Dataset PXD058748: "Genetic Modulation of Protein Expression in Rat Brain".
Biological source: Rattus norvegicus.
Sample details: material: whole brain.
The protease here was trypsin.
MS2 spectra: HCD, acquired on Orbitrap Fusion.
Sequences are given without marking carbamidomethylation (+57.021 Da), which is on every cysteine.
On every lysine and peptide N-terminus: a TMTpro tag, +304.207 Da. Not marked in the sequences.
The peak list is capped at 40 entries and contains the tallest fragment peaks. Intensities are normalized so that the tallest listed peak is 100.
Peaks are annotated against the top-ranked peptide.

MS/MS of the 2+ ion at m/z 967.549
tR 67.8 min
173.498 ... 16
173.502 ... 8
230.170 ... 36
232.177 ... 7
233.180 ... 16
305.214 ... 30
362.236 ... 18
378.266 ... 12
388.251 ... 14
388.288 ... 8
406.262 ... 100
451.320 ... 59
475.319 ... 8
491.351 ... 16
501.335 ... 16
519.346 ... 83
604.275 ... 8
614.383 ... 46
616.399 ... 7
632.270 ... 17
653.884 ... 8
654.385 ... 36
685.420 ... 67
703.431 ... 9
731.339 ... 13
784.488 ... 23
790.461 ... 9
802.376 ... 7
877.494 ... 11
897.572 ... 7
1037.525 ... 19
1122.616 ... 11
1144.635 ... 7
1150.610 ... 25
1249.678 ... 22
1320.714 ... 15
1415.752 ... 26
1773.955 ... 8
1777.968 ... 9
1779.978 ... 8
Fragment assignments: 406.262: b1+, 519.346: b2+, 685.420: y3+, 451.320: y1+, 614.383: y2+, 305.214: cleaved tag, 1415.752: y10+, 1150.610: b8+, 784.488: y4+, 1249.678: b9+, 1037.525: b7+, 632.270: internal PSSSCL, 501.335: b2-H2O+, 491.351: a2+, 1320.714: b10+, 378.266: a1+, 877.494: b6+, 1122.616: a8+, 703.431: b4+, 790.461: b5+, 616.399: b3+, 897.572: y5+, 1144.635: y7+
Hits: {"TLPSSSCLVAYK": 0.99}
Modifications: only the fixed ones
Calculated mass: 1933.0840 Da
Bond coverage: 11 of 11
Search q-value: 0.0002
Protein: Disks large-associated protein 4 (Dlgap4, P97839)
Position in protein: 547-558
Species: Rattus norvegicus
Observed mass: 1933.083 Da
Stretches of unproven order: none